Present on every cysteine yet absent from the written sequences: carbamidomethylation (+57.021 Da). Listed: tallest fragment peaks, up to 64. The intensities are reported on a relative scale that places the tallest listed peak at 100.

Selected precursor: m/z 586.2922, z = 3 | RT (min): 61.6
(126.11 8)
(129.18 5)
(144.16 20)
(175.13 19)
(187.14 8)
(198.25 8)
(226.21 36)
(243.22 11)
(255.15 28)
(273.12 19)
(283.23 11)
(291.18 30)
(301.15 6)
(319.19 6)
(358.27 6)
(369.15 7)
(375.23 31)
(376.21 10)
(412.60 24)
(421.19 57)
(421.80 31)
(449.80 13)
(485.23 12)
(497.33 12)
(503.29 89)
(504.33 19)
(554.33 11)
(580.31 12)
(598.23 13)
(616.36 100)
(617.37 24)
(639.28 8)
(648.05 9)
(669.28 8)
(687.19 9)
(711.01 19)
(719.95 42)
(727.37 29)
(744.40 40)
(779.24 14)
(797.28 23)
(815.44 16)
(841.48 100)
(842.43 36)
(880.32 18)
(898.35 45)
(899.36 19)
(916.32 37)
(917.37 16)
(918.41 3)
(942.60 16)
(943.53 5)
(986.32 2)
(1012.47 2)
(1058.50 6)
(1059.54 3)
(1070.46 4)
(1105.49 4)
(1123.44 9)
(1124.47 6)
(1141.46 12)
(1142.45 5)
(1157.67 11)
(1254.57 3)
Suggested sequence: [Acetyl]-EFGSHSQTPQIQSIR
Conf.: 0.40
Alternatives: something else - 0.60
Measured neutral mass: 1755.855 Da
Peak labels:
| m/z | ion |
|---|---|
| 144.16 | a1 |
| 175.13 | y1 |
| 291.18 | a2 |
| 301.15 | b2-H2O |
| 319.19 | b2 |
| 375.23 | y3 |
| 421.19 | y7++ |
| 449.80 | b8-H2O++ |
| 485.23 | y4-H2O |
| 503.29 | y4 |
| 504.33 | y4 isotope |
| 580.31 | prec-H2O+++ |
| 616.36 | y5 |
| 617.37 | y5 isotope |
| 648.05 | y11++ |
| 669.28 | b6-H2O |
| 687.19 | b6 |
| 711.01 | y13-H2O++ |
| 719.95 | y13++ |
| 727.37 | y6-NH3 |
| 744.40 | y6 |
| 797.28 | b7-H2O |
| 815.44 | b7 |
| 841.48 | y7 |
| 842.43 | y7 isotope |
| 898.35 | b8-H2O |
| 899.36 | b8-H2O isotope |
| 916.32 | b8 |
| 917.37 | b8 isotope |
| 942.60 | y8 |
| 943.53 | y8 isotope |
| 1070.46 | y9 |
| 1123.44 | b10-H2O |
| 1141.46 | b10 |
| 1142.45 | b10 isotope |
| 1157.67 | y10 |
| 1254.57 | b11 |

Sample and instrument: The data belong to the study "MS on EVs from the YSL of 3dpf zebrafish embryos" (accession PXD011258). Derived from Danio rerio. Experimental condition: material: extracellular vesicles. The protease used was trypsin. The fragmentation method was HCD, and the measurements were made on LTQ Orbitrap. MS2 resolution: low (0.5 m/z tolerance).